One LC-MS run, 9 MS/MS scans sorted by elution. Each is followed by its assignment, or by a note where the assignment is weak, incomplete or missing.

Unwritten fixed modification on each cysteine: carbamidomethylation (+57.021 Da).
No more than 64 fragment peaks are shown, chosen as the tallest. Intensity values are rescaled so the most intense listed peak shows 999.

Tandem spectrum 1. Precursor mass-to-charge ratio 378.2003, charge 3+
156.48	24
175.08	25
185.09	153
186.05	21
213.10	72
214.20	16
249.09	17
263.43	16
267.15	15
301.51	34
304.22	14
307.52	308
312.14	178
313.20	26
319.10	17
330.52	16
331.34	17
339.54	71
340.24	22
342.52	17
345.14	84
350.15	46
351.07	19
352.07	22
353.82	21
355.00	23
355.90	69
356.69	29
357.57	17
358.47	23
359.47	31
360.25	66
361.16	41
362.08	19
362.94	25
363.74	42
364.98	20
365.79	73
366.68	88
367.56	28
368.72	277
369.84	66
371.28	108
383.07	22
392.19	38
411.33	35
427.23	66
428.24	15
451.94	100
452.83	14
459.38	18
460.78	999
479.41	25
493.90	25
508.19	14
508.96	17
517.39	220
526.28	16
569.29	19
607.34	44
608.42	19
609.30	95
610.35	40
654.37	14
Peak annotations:
y1: 175.08
a2: 185.09
b2: 213.10
y7³⁺: 307.52
y2: 312.14
b3: 350.15
b6²⁺: 353.82
y6²⁺: 392.19
b7²⁺: 411.33
y3: 427.23
y3 isotope: 428.24
y7²⁺: 460.78
y8²⁺: 517.39
b5: 607.34
b5 isotope: 608.42
Proposed sequence: VIHEQVN[+0.9840]HR, probability 99%
PTMs: deamidation on N7

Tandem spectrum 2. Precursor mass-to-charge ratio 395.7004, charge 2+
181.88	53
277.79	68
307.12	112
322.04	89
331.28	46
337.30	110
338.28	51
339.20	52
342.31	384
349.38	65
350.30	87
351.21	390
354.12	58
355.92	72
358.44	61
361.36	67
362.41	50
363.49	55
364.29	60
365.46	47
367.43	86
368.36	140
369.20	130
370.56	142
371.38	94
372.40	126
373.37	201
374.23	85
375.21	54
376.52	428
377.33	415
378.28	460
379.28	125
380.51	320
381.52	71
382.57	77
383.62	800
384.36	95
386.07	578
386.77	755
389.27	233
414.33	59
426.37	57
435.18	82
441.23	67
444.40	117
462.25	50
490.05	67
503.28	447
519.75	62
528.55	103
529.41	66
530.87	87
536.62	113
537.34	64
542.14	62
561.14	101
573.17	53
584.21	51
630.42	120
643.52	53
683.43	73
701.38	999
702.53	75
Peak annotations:
precursor-H2O²⁺: 386.77
b4: 414.33
b6: 630.42
b7-H2O: 683.43
b7: 701.38
b7 isotope: 702.53
Proposed sequence: KGDLDTAA, probability 95%
PTMs: none | Specificity: one end was not made by the enzyme

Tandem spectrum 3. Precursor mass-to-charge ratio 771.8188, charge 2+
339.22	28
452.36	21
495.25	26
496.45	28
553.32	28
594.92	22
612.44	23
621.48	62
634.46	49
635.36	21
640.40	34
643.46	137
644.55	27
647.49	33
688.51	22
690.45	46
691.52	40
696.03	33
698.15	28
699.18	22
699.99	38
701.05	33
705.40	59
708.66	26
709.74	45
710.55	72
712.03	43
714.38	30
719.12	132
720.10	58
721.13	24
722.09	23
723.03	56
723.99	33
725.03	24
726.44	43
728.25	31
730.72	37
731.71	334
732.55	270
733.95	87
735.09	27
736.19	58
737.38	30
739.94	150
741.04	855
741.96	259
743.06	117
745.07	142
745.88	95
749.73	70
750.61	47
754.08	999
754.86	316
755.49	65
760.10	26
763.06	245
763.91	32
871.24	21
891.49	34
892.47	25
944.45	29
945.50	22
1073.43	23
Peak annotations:
b3-H2O: 339.22
b4-H2O: 452.36
y11²⁺: 643.46
precursor-H2O²⁺: 763.06
y8: 891.49
y9: 1073.43
Proposed sequence: EQVLEPM[+15.9949]LNGTDK plus an iron(III) ion in place of three protons (+52.911 Da), site not determined, probability 25%; none of these, probability 75%

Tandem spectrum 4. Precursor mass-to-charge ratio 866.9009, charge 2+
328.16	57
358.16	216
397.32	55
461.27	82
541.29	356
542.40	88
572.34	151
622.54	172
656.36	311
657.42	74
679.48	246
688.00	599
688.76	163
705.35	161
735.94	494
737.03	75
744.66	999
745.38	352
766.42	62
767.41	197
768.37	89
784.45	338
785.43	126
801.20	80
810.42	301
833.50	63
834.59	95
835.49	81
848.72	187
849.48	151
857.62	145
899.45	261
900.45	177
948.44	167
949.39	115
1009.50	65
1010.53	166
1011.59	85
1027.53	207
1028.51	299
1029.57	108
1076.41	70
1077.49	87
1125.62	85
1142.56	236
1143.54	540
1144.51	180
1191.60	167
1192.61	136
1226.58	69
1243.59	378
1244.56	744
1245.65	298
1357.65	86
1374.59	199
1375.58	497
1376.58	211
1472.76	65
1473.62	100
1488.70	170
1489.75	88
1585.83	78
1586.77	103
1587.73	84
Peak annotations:
b3: 358.16
y3: 397.32
a4: 461.27
y5: 541.29
y5 isotope: 542.40
b5-H2O: 572.34
y6: 656.36
y6 isotope: 657.42
y12-H2O²⁺: 679.48
b6: 705.35
y13-H2O²⁺: 735.94
y13²⁺: 744.66
y7-H2O: 767.41
y7: 785.43
y14²⁺: 810.42
b7: 833.50
y8: 900.45
b8: 948.44
b8 isotope: 949.39
y9-H2O: 1010.53
y9-H2O isotope: 1011.59
y9: 1028.51
y9 isotope: 1029.57
b9: 1077.49
y10: 1143.54
y10 isotope: 1144.51
y11-H2O: 1226.58
y11: 1244.56
y11 isotope: 1245.65
y12-H2O: 1357.65
y12: 1375.58
y12 isotope: 1376.58
b13: 1473.62
y13: 1488.70
y13 isotope: 1489.75
b14: 1586.77
b14 isotope: 1587.73
Proposed sequence: IMIMTDQDQ[+0.9840]DGSHIK, probability 65%; IMIMTDQ[+0.9840]DQDGSHIK, probability 30%

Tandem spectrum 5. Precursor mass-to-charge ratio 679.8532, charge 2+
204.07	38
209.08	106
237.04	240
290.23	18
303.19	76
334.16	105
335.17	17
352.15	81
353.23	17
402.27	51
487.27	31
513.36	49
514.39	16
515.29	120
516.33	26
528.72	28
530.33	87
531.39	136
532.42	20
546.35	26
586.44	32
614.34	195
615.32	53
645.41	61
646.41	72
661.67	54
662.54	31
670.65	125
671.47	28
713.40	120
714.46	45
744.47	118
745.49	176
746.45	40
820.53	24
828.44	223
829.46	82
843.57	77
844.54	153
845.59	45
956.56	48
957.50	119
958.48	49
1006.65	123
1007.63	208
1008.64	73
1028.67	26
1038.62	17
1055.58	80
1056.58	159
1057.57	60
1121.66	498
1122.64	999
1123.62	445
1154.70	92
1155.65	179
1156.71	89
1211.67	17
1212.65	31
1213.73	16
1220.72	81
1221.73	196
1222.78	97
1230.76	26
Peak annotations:
y2: 204.07
a2: 209.08
y3: 303.19
b3-H2O: 334.16
b3: 352.15
b3 isotope: 353.23
y4: 402.27
a4: 487.27
y5-H2O: 513.36
b4: 515.29
b4 isotope: 516.33
y5: 531.39
y5 isotope: 532.42
a5: 586.44
b5: 614.34
b5 isotope: 615.32
y6: 646.41
b6: 713.40
b6 isotope: 714.46
y7: 745.49
y7 isotope: 746.45
b7: 828.44
b7 isotope: 829.46
y8: 844.54
y8 isotope: 845.59
b8: 957.50
b8 isotope: 958.48
y9: 1007.63
y9 isotope: 1008.64
a9: 1028.67
b9-H2O: 1038.62
b9: 1056.58
b9 isotope: 1057.57
y10: 1122.64
y10 isotope: 1123.62
b10: 1155.65
b10 isotope: 1156.71
b11: 1212.65
b11 isotope: 1213.73
y11: 1221.73
y11 isotope: 1222.78
Proposed sequence: HVDYVVDQ[+0.9840]VVGK, probability 95%
PTMs: deamidation on Q8

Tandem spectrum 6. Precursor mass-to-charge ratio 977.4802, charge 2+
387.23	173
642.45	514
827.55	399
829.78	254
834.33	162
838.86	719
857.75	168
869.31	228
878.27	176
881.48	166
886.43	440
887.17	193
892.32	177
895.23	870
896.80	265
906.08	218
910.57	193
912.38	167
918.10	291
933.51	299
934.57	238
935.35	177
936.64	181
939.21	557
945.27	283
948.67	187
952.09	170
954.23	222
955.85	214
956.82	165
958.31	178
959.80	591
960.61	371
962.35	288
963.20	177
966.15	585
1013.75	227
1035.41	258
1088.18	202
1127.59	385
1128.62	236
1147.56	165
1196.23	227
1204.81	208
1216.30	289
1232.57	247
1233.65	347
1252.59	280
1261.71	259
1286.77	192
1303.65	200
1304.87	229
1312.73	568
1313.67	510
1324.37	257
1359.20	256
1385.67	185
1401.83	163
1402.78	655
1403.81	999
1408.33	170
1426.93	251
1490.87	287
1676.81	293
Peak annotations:
b6: 642.45
b8: 827.55
y10: 1127.59
y10 isotope: 1128.62
b11: 1232.57
b12-NH3: 1286.77
b12: 1303.65
y12: 1312.73
y12 isotope: 1313.67
b13-NH3: 1385.67
b13: 1402.78
Proposed sequence: GTIQELGQNQYAVSGEIF, probability 75%; none of these, probability 25%

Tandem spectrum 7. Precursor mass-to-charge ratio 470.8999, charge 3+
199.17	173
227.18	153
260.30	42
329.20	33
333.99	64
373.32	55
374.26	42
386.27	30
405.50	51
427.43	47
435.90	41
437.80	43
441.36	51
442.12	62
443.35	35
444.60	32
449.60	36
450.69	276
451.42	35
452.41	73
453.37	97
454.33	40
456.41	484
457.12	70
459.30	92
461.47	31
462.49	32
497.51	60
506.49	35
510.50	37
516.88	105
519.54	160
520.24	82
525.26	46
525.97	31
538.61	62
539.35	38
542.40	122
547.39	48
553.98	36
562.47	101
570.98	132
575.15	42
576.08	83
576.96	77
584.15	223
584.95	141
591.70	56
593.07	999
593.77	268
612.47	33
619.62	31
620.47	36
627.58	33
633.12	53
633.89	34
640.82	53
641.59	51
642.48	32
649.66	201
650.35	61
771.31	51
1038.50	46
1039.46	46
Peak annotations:
a2: 199.17
b2: 227.18
y2: 260.30
y3: 373.32
b4-H2O: 453.37
b4-H2O isotope: 454.33
y9²⁺ or b9²⁺: 519.54
b5: 542.40
b10²⁺: 576.08
y10²⁺: 593.07
y11²⁺: 649.66
b9: 1038.50
Proposed sequence: LLFPAVDDNLLK + an iron(III) ion in place of three protons (+52.911 Da) (site open), probability 90%

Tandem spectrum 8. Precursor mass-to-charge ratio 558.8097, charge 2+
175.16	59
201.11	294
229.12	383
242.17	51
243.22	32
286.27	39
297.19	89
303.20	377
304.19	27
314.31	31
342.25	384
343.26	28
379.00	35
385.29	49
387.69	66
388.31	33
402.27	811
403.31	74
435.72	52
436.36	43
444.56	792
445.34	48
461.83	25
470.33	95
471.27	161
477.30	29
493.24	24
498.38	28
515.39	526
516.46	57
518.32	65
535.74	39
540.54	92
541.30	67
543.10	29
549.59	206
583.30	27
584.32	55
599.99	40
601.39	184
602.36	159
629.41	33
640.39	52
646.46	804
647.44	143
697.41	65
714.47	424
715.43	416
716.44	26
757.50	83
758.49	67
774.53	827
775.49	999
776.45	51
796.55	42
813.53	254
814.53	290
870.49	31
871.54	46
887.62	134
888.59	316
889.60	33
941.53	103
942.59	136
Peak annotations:
y1: 175.16
a2: 201.11
b2: 229.12
y2-NH3: 286.27
y2: 303.20
a3: 314.31
b3: 342.25
y3-NH3: 385.29
y6²⁺: 388.31
y3: 402.27
y3 isotope: 403.31
b4: 471.27
y4-NH3: 498.38
y4: 515.39
y4 isotope: 516.46
b5-H2O: 584.32
b5: 602.36
y5-NH3: 629.41
y5: 646.46
y5 isotope: 647.44
b6-H2O: 697.41
y6-H2O: 757.50
y6: 775.49
y6 isotope: 776.45
b7-H2O: 796.55
b7: 814.53
y7-NH3: 871.54
y7: 888.59
y7 isotope: 889.60
b8: 942.59
Proposed sequence: DLIQ[+0.9840]MLVQR, probability 95%
PTMs: deamidation on Q4

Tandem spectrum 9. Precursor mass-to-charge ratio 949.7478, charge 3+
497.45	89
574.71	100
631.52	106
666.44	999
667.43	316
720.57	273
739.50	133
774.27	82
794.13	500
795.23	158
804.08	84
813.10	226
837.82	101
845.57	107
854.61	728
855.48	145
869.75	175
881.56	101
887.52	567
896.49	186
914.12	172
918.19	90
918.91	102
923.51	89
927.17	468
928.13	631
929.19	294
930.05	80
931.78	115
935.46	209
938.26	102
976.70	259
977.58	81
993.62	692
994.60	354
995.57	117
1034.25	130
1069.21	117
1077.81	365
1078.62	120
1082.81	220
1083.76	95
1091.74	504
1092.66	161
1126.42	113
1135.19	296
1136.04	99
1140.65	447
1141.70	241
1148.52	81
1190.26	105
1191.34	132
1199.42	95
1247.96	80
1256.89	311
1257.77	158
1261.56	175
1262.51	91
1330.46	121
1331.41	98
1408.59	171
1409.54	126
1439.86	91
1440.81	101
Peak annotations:
y9²⁺: 497.45
y6: 666.44
y6 isotope: 667.43
y13²⁺: 720.57
y14²⁺: 794.13
b15-H2O²⁺: 845.57
b15²⁺: 854.61
y8: 896.49
y16²⁺: 927.17
b16²⁺: 928.13
y17²⁺ or b17²⁺: 976.70
y9: 993.62
y9 isotope: 994.60
y18²⁺: 1034.25
y19²⁺: 1077.81
b19²⁺: 1091.74
y20²⁺: 1135.19
y10: 1140.65
y10 isotope: 1141.70
b10: 1148.52
y21²⁺: 1199.42
y22²⁺: 1256.89
b11: 1261.56
b11 isotope: 1262.51
y23²⁺: 1330.46
b12: 1408.59
b12 isotope: 1409.54
y13: 1439.86
y13 isotope: 1440.81
Proposed sequence: TSFDQDSDVDIFPSDFPTEPPSLPR + a calcium ion in place of two protons (+37.947 Da) (site open), probability 90%

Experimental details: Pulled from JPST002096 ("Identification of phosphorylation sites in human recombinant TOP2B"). Sample species: Homo sapiens. In vitro kinase assay, SDS-PAGE, TOP2B band excised; in-gel reduction (TCEP), alkylation (iodoacetamide), trypsin digestion; nano C18 LC, 60 min gradient; LTQ-Orbitrap Velos Pro, positive mode, top-10 data-dependent CID; Mascot phosphosite search. Protease: trypsin. Fragmentation: CID. Fragments were measured at unit resolution, so match them within 0.5 m/z.